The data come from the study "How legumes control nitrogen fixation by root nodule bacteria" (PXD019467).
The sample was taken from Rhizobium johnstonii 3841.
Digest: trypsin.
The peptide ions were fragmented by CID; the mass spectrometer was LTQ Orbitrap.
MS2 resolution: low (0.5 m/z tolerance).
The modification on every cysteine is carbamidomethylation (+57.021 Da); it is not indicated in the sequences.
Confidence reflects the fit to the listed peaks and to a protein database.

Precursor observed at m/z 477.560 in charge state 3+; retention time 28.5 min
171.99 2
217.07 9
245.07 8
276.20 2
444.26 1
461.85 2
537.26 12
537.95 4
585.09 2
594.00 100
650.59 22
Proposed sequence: MLIDASHEEETR
How sure: fairly high
Bond coverage: 4 of 11; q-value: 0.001; Precursor neutral mass: 1429.658 Da
Marked peaks: a2 = 217.07, b2 = 245.07, y2 = 276.20, y9++ = 537.26, y10++ = 594.00, y11++ = 650.59